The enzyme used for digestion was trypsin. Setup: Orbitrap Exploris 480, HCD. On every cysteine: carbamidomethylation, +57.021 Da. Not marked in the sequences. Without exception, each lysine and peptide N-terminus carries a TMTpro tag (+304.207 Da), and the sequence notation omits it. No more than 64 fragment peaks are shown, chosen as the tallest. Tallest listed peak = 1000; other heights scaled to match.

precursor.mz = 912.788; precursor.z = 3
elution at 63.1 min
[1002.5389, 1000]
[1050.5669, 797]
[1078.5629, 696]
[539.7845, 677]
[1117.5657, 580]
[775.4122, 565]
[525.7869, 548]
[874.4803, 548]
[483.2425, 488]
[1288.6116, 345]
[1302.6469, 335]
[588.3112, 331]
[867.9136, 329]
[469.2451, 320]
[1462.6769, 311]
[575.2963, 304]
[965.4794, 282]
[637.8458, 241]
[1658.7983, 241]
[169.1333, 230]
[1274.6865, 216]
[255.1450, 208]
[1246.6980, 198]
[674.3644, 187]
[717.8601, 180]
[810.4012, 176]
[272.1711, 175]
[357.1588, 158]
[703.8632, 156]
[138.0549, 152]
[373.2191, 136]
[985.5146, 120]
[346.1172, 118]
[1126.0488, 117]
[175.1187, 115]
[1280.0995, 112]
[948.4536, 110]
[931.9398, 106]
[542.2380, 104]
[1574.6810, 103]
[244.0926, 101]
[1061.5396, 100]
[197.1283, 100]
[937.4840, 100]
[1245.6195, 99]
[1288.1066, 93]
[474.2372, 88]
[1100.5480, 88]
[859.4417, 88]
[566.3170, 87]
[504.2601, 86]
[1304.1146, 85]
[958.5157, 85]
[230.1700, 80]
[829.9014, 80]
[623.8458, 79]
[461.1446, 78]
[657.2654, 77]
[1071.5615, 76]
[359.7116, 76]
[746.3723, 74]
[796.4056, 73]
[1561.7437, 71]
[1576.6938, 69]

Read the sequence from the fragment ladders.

With a charge of 3+, the precursor at m/z 912.788 amounts to 2735.342 Da as a neutral molecule.

From the C-terminus, the y series, with water plus one proton (19.018) as its origin:
y1 175.1187: +156.1009 = R
y2 272.1711: +97.0524 = P
y3 373.2191: +101.0480 = T
y4 504.2601: +131.0410 = M
y5 575.2963: +71.0362 = A
y6 674.3644: +99.0681 = V
y7 775.4122: +101.0478 = T
y8 874.4803: +99.0681 = V
y9 1002.5389: +128.0586 = Q
y10 1117.5657: +115.0268 = D
y11 1245.6195: +128.0538 = Q
y12 1302.6469: +57.0274 = G
y13 1462.6769: +160.0300 = C(+57.02)
y14 1561.7437: +99.0668 = V
y15 1658.7983: +97.0546 = P
The gap from the last y ion to the whole peptide (MH+) is 1077.55, which corresponds to a gap, not read here

b ions: N-terminus first, starting mass one proton (1.007):
b(n) 965.4794: +964.4721 = a gap, not read here
b(n) 1078.5629: +113.0835 = L/I
b(n) 1274.6865: +196.1236 = perhaps P + V (order unknown)

Together the steps give [964.4721 Da]LPVCGQDQVTVAMTPR, with each open stretch written as its mass. Any L could be I.

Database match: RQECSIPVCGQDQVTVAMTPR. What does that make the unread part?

The gap of 964.4721 is [+304.2071]-RQEC[+57.0215]S, calculated 964.472.
Calculated mass 2735.348 Da; observed 2735.342 Da.

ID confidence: 0.99
Peak identities: 169.1333 [int. PV-CO]; 175.1187 [y1+]; 197.1283 [int. PV]; 244.0926 [int. QD]; 255.1450 [y2-NH3+]; 272.1711 [y2+]; 346.1172 [int. CGQ]; 357.1588 [int. PVC]; 359.7116 [b3++]; 373.2191 [y3+]; 461.1446 [int. CGQD]; 474.2372 [b5-H2O++]; 483.2425 [b5++]; 504.2601 [y4+]; 539.7845 [b6++]; 542.2380 [int. PVCGQ]; 575.2963 [y5+]; 588.3112 [b7++]; 637.8458 [b8++]; 657.2654 [int. PVCGQD]; 674.3644 [y6+]; 717.8601 [b9++]; 746.3723 [b10++]; 775.4122 [y7+]; 810.4012 [b11++]; 829.9014 [y15++]; 867.9136 [b12++]; 874.4803 [y8+]; 931.9398 [b13++]; 937.4840 [a5+]; 948.4536 [b5-NH3+]; 965.4794 [b5+]; 985.5146 [y9-NH3+]; 1002.5389 [y9+]; 1050.5669 [a6+]; 1061.5396 [b6-NH3+]; 1078.5629 [b6+]; 1100.5480 [y10-NH3+]; 1117.5657 [y10+]; 1245.6195 [y11+]; 1274.6865 [b8+]; 1302.6469 [y12+]; 1462.6769 [y13+]; 1561.7437 [y14+]; 1658.7983 [y15+]